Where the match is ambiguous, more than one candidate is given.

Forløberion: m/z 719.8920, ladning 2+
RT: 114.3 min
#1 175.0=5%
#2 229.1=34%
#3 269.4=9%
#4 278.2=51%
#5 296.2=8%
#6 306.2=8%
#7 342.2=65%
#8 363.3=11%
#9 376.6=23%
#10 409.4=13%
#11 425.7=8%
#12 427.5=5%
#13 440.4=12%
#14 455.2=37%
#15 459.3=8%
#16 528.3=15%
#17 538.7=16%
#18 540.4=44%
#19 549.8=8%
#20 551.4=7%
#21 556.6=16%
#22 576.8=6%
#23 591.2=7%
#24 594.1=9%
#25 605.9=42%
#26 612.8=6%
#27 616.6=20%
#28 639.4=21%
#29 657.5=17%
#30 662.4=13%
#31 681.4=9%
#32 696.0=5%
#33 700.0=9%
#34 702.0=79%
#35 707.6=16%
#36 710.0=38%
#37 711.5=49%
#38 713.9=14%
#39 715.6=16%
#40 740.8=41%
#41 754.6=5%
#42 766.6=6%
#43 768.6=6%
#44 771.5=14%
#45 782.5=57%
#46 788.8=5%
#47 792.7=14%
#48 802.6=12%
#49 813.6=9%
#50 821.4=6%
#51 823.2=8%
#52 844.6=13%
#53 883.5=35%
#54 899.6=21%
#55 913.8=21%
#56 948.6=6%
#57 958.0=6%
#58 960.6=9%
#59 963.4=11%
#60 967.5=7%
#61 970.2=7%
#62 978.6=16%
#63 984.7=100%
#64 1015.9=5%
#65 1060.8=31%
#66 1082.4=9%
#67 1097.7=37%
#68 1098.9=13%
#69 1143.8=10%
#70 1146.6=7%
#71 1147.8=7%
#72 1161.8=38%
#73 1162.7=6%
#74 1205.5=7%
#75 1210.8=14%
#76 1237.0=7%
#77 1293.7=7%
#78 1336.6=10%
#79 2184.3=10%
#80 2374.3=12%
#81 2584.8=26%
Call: DLLITTNQYVMK [secure, 99%]
Molecular formula: C64H107N15O20S | Theoretical neutral mass: 1437.7538 Da | Cleavages seen: 9 of 11 | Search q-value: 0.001 | Order not shown by the fragments: Y9-V10, M11-K12
Ions assigned:
229.1,b2
278.2,y2
342.2,b3
427.5,a4
455.2,b4
528.3,a5
540.4,y4
556.6,b5
605.9,y10++
639.4,b6-H2O
657.5,b6
662.4,y11++
754.6,b7-NH3
771.5,b7
782.5,y6
883.5,y7
899.6,b8
967.5,y8-NH3
984.7,y8
1097.7,y9
1098.9,y9 isotope
1143.8,b10-H2O
1161.8,b10
1162.7,b10 isotope
1210.8,y10

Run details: Taxon: Desulfonema limicola str. Jadebusen. Proteolysis was carried out with trypsin. MS/MS acquired on Bruker Daltonics amaZon series. Fragments were measured at unit resolution, so match them within 0.5 m/z.